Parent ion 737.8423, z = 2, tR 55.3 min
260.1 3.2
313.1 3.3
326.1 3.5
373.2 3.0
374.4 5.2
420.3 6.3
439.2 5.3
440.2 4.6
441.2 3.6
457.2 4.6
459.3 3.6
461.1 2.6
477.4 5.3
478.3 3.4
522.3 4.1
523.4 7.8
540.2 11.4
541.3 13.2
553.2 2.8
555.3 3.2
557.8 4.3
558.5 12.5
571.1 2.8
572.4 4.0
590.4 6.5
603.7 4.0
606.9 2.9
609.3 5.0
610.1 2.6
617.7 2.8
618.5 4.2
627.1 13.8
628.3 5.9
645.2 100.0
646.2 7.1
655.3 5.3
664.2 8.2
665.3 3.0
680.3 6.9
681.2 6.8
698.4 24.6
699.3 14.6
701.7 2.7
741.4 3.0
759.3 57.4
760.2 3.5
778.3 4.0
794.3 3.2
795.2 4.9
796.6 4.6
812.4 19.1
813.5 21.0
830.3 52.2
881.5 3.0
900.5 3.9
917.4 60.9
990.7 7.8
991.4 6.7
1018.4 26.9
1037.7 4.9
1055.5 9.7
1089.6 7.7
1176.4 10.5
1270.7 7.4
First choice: ANISATSANPQSQGE
Confidence: very high
Runners-up: none close
Chemical formula: C58H95N19O26
Theoretical neutral mass: 1473.6696 Da
Precursor mass error: +0.3 ppm
Intensity explained: 62%
Bonds covered: 6 of 14
Protein match: Succinate dehydrogenase [ubiquinone] iron-sulfur subunit, mitochondrial (sdh2, P21911)
Residues the ladder does not order: A1-I3, S4-A5, N9-Q11, S12-E15
Fragment annotation: [(420.3, "y4"), (439.2, "b5-H2O"), (457.2, "b5"), (540.2, "b6-H2O"), (541.3, "b6-NH3"), (645.2, "y6 or b7"), (698.4, "b8-H2O"), (699.3, "b8-H2O 13C"), (759.3, "y7"), (760.2, "y7 13C"), (812.4, "b9-H2O or y8-H2O"), (830.3, "y8"), (917.4, "y9"), (1018.4, "y10"), (1055.5, "b11"), (1176.4, "y12")]

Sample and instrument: Sample origin: Schizosaccharomyces pombe OY26. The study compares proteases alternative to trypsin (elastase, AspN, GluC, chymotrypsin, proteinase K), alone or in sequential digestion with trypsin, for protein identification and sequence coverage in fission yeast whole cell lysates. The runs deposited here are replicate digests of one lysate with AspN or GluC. Recorded for this sample: strain: oy26; material: whole cell lysate; extract: in-gel digest with GluC. Enzyme: Glu-C. Fragmentation by CID; spectra measured on LTQ Orbitrap Elite. Fragment masses are of low resolution, good to about 0.5 m/z.